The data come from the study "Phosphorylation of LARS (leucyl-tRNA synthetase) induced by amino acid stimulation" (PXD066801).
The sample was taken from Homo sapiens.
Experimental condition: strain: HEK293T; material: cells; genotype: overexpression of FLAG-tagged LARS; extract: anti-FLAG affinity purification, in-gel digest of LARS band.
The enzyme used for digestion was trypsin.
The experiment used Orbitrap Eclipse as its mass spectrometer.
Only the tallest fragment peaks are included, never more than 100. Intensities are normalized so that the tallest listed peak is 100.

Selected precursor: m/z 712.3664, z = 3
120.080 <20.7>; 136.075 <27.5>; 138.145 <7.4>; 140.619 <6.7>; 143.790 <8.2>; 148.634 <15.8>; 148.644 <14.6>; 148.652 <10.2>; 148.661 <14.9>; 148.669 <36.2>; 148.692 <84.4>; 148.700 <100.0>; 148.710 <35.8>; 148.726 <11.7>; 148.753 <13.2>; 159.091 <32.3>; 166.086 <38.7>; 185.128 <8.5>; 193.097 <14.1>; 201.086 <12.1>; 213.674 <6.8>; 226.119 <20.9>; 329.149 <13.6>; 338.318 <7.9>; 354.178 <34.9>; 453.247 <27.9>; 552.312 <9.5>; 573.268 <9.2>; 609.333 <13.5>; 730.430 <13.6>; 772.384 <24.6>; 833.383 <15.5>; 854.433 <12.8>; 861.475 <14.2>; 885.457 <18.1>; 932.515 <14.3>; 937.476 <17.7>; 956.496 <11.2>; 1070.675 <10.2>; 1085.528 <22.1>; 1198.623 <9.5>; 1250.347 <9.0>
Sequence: EALAQC(+57.02)VLAEIPQQVVGYF (confidence 90%)
Chemical formula: C97H151N23O29S | Error: +0.2 ppm | Organism: Homo sapiens | Observed mass: 2134.077 Da | Specificity: one end was not made by the enzyme
Peak annotations:
* 166.09 = y1 +F
* 329.15 = y2 +Y
* 937.48 = y8
* 201.09 = b2 +EA
* 885.46 = b8
* 956.50 = b9 +A
* 1085.53 = b10 +E
* 1198.62 = b11 +I
* 354.18 = int(PQQ)
* 453.25 = int(PQQV)
* 552.31 = int(PQQVV)
* 609.33 = int(PQQVVG)
* 120.08 = imm. F
* 136.08 = imm. Y